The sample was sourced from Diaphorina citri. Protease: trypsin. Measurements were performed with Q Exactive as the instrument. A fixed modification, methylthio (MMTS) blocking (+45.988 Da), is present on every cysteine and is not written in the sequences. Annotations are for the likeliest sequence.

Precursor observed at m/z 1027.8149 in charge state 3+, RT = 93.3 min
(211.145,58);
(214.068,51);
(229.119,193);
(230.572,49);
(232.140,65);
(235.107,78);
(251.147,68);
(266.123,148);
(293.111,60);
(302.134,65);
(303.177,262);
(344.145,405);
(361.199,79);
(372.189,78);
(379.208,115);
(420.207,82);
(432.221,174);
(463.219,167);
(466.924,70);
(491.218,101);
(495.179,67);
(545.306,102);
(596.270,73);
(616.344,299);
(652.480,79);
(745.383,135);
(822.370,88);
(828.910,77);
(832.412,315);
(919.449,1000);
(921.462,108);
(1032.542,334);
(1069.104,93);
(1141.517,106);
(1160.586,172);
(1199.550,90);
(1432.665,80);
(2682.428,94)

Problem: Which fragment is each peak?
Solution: y9 at 919.449, b3 at 344.145, y10 at 1032.542, y8 at 832.412, y6 at 616.344, y3 at 303.177, b2 at 229.119, y4 at 432.221, y11 at 1160.586, a4 at 463.219, y7 at 745.383, y5 at 545.306, b4 at 491.218, b10 at 1199.550, PLCVH internal at 596.270, VSD internal at 302.134, y2 at 232.140, EY internal at 293.111, PL internal at 211.145

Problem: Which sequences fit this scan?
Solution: VEDFPLCVHLVSDEYEQLSSEALEAGR
Match confidence: very high

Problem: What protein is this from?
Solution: Large ribosomal subunit protein uL16 (LOC103508448, A0A3Q0IWT8), residues 49 to 75.

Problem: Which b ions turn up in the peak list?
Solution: b2, b3, b4 and b10.

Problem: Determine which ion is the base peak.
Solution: m/z 919.449 is assigned as y9, that is, the last 9 residues (SSEALEAGR), charge 1+.